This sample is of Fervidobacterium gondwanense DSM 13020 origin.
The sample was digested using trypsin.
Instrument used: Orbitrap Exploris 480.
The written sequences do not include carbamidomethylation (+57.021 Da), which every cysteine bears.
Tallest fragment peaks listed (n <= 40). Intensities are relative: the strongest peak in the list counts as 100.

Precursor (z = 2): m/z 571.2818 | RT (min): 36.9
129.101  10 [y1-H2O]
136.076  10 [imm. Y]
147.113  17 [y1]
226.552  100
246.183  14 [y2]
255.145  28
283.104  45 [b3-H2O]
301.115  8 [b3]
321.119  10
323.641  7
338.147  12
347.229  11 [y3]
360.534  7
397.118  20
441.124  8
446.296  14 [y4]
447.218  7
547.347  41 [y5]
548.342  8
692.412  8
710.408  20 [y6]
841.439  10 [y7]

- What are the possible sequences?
  EGNMYTVTVK, probability 0.99

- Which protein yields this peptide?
  ABC-type transport system, substrate-binding protein (SAMN02745226_01746, A0A1M7T9A5), residues 80 to 89.

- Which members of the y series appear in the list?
  y1, y2, y3, y4, y5, y6 and y7.

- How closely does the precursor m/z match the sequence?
  The error is +0.5 ppm relative to the theoretical m/z of 571.2815.

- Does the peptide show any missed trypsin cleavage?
  Zero.